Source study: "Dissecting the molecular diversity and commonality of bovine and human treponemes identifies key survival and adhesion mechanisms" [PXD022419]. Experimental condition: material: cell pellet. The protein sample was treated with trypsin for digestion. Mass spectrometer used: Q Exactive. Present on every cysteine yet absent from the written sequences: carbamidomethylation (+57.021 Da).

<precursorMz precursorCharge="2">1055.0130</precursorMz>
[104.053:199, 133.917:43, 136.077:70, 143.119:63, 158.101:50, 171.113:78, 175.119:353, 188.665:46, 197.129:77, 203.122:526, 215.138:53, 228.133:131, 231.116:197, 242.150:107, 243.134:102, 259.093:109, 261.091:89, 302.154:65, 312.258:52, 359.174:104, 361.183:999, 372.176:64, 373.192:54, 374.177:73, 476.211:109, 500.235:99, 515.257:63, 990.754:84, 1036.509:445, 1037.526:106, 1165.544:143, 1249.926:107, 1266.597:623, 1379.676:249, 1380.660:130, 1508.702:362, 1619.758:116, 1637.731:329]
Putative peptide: MVAGLEEITEGNLYIDGER (almost certain, 99%)
Theoretical neutral mass: 2108.0096 Da; Cleavages seen: 11 of 18; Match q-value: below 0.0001; Source protein: Putative sugar transporter subunit: ATP-binding component of ABC superfamily transporter (ycjV, A0A0B7H0P6); Protein positions: 49-67; Neutral mass: 2108.011 Da
Labelled peaks: 361.183 y3, 1266.597 y11, 203.122 a2, 1036.509 y9, 1508.702 y13, 175.119 y1, 1379.676 y12, 104.053 imm. M, 231.116 b2, 1165.544 y10, 228.133 internal NL, 1619.758 y14-H2O, 259.093 internal EE, 476.211 y4, 242.150 internal AGL, 359.174 b4, 243.134 internal LE, 171.113 internal VA, 197.129 internal IT-H2O, 136.077 imm. Y, 302.154 b3, 372.176 internal LEE, 143.119 internal VA-CO, 215.138 internal IT